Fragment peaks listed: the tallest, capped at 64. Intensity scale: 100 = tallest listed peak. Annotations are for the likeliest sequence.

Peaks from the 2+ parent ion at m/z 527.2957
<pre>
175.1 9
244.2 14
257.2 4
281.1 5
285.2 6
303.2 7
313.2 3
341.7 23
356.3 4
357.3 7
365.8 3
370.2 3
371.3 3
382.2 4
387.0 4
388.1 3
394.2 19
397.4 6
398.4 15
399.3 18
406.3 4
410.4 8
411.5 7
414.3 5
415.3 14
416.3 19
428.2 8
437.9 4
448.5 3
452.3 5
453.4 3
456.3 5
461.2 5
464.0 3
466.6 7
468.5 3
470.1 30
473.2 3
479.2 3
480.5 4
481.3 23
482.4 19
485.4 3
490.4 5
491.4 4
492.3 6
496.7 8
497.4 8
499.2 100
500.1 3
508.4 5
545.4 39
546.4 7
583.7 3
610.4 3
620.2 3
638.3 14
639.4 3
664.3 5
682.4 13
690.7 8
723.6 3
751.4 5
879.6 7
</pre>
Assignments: 175.1 y1; 303.2 y2; 416.3 y3; 545.4 y4; 682.4 y5; 341.7 y5^2+; 415.3 y6^2+; 638.3 b5; 751.4 b6; 879.6 b7; 285.2 y2-18; 399.3 y3-17; 664.3 y5-18; 492.3 b4-17; 620.2 b5-18; 546.4 y4 isotope; 639.4 b5 isotope
Putative peptide: [Gln->pyro-Glu]-QIFHELKR
P(correct): 99%
Molecular formula: C49H76N14O12 | Mass error: +0.1 ppm | Matched intensity: 33% | Cleavages seen: 6 of 7 | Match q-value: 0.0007 | Organism: Saccharomyces cerevisiae

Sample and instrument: Organism of origin: Saccharomyces cerevisiae. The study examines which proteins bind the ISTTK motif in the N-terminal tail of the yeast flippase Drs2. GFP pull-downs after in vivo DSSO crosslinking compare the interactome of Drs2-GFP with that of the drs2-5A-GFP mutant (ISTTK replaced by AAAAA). Conditions of this sample: material: cells; treatment: DSSO crosslinking 2.5 mM; extract: GFP-Trap pull-down. Proteins were proteolysed with trypsin. The instrument in this experiment was LTQ Orbitrap Velos; ions were fragmented by CID. MS2 resolution: low (0.5 m/z tolerance).